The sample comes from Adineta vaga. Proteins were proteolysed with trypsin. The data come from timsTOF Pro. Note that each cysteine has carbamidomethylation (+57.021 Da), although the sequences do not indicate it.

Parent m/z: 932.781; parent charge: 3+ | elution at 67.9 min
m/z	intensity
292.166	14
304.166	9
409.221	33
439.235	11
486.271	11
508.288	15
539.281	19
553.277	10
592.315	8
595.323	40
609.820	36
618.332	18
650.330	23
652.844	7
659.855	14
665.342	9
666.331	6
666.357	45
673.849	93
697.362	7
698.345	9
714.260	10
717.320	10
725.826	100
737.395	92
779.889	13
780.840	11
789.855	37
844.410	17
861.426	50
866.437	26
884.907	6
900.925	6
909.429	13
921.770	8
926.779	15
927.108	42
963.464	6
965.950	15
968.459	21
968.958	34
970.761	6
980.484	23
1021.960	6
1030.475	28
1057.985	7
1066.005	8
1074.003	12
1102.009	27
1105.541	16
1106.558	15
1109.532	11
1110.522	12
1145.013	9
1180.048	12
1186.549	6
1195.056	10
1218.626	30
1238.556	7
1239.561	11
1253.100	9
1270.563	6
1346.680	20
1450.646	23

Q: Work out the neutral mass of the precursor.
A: Result 2795.321 Da; calc: (m/z − 1.00728) × 3.

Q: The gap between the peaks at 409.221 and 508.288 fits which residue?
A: The residue mass of valine (V) is 99.068, which matches the gap of 99.067.

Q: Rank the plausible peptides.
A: YKFPNPNPFIQPDEENEAASVAYR
Certainty: 99%

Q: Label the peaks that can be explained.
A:
292.166 → b2
409.221 → y3
439.235 → b3
486.271 → internal PFIQ
508.288 → y4
553.277 → b9++
595.323 → y5
609.820 → b10++
650.330 → b5
665.342 → b11-NH3++
666.357 → y6
673.849 → b11++
714.260 → internal PDEENE
717.320 → y13-NH3++
725.826 → y13++
737.395 → y7
779.889 → b13++
789.855 → y14++
844.410 → b14++
861.426 → b7
866.437 → y8
926.779 → precursor-H2O+++
927.108 → precursor-NH3+++
965.950 → b16++
968.459 → y17++
968.958 → y17++ isotope
980.484 → y9
1021.960 → b17-NH3++
1030.475 → b17++
1074.003 → y19++
1105.541 → b9
1109.532 → y10
1218.626 → b10
1238.556 → y11
1239.561 → y11 isotope
1346.680 → b11
1450.646 → y13

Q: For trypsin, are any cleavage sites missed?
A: 1 in total, after K2.